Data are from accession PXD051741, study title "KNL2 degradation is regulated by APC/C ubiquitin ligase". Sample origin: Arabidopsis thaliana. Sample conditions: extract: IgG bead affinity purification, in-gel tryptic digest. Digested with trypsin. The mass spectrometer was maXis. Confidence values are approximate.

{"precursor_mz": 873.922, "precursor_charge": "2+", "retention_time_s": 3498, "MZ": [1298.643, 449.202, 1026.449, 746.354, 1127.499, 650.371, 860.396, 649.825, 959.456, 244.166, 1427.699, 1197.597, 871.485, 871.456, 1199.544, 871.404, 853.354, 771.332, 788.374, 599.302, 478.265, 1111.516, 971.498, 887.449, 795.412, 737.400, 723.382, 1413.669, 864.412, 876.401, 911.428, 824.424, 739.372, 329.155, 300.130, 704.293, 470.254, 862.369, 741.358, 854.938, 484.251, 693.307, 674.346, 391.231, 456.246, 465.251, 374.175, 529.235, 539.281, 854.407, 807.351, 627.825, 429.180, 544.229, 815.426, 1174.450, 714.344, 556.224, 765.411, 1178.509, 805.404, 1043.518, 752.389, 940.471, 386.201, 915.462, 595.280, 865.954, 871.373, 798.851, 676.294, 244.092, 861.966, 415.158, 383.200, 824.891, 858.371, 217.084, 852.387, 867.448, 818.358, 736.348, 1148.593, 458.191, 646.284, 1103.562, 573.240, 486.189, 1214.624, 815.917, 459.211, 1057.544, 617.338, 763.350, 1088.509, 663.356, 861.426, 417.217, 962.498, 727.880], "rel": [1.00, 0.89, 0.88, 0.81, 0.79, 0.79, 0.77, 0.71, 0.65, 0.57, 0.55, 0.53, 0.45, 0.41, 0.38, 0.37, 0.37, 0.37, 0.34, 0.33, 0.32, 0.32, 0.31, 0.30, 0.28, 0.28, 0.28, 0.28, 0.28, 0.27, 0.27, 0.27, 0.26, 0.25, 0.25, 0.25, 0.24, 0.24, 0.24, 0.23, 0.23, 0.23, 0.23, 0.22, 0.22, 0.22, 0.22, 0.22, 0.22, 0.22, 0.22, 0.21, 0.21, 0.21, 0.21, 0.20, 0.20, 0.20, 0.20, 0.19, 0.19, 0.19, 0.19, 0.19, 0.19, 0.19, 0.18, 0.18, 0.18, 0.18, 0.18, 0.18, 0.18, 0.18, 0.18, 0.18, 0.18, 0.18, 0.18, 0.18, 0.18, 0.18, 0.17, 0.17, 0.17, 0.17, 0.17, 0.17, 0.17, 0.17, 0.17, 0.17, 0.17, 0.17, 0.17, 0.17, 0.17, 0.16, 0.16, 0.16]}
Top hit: LGYDPLEVNPEDMVR - good
PTMs: none | Cleavages seen: 6 of 14 | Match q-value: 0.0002 | Measured neutral mass: 1745.829 Da | Residues the ladder does not order: L1-Y3, P5-L6, P10-R15
Marked peaks: y6 = 746.354, y7 = 860.396, y8 = 959.456, y9 = 1088.509, y11 = 1298.643, y11(2+) = 649.825, y12 = 1413.669, b4 = 449.202, b7 = 788.374, b8 = 887.449, internal-LEVN = 456.246